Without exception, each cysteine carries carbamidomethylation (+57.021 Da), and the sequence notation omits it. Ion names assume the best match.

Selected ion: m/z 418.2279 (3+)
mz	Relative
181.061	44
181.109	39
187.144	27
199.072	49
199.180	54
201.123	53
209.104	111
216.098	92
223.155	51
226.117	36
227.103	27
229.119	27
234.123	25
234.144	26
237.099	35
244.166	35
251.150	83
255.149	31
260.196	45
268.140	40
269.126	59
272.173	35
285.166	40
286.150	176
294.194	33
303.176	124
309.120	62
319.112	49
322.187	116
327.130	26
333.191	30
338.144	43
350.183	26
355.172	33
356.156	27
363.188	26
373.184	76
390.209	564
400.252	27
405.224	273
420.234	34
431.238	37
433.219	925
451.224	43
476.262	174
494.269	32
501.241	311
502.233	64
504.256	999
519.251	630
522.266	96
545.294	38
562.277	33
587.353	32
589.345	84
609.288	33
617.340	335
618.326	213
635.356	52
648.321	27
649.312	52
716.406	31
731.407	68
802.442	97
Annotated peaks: 504.256 -> b5-H2O; 433.219 -> b4-H2O; 519.251 -> y4; 390.209 -> y3; 617.340 -> b6-H2O; 501.241 -> y4-H2O; 618.326 -> y5; 286.150 -> y2-NH3; 303.176 -> y2; 322.187 -> internal AIH; 209.104 -> internal HA; 802.442 -> y7; 522.266 -> b5; 216.098 -> internal SQ; 251.150 -> internal IH; 373.184 -> y3-NH3; 731.407 -> y6; 502.233 -> y4-NH3; 201.123 -> internal VE-CO; 635.356 -> b6; 223.155 -> internal IH-CO; 451.224 -> b4; 285.166 -> y2-H2O; 181.109 -> internal HA-CO; 226.117 -> b4^2; 494.269 -> a5; 716.406 -> b7-H2O; 229.119 -> internal VE
Top candidate: EAIHALVESQR (confidence 99%)
Molecular formula: C53H89N17O18
Monoisotopic mass: 1251.6571 Da
Intensity explained: 76%
Cleavages seen: 6 of 10
From protein: BRCT domain-containing protein (LMXM_17_0410, E9AR10)
Location: 336-346
Protein's organism: Leishmania mexicana
Measured neutral mass: 1251.662 Da
Order taken from the database: E1-H4, Q10-R11

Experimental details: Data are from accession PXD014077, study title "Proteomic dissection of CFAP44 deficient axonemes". Taxonomy: Leishmania mexicana MHOM/GT/2001/U1103. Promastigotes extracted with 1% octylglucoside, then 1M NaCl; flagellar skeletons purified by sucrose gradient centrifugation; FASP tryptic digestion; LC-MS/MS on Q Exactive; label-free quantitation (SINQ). Recorded for this sample: strain: MHOM/GT/2001/U1103 Cas9 T7; material: flagellar skeletons (axonemes) of promastigotes; genotype: parental (Cas9 T7); extract: detergent- and salt-insoluble flagellar skeleton fraction. Peptides were produced with trypsin as the protease. Instrument: Q Exactive, HCD.